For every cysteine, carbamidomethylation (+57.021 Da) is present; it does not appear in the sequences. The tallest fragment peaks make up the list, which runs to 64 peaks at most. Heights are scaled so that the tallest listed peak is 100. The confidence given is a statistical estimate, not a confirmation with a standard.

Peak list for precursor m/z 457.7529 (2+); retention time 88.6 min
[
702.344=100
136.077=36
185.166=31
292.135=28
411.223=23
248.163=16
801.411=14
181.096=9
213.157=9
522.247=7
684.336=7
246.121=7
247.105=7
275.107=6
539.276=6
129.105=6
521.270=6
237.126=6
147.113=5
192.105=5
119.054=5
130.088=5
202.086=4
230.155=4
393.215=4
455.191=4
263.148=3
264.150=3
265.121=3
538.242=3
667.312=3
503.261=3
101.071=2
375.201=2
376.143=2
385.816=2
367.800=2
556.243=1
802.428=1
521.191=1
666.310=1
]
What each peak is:
- 147.113: y1 +K
- 248.163: y2 +T
- 411.223: y3 +Y
- 539.276: y4 +Q
- 702.344: y5 +Y
- 801.411: y6 +V
- 213.157: b2 +LV
- 130.088: y1-17
- 393.215: y3-18
- 521.270: y4-18
- 522.247: y4-17
- 684.336: y5-18
- 185.166: a2
- 455.191: int YQY
- 556.243: int YQYT
- 101.071: imm Q
- 136.077: imm Y
Likeliest peptide: LVYQYTK
Chance of being right: 0.99
Monoisotopic mass: 913.4909 Da | Intensity explained: 71% | Bonds covered: 6 of 6 | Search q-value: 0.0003 | Measured neutral mass: 913.491 Da | Order taken from the database: none

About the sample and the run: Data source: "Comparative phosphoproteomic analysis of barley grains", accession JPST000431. Recorded for this sample: organism: Hordeum vulgare; material: seed embryo; extract: phosphopeptide enrichment (HAMMOC). The protease here was trypsin. These spectra were measured on TripleTOF 5600.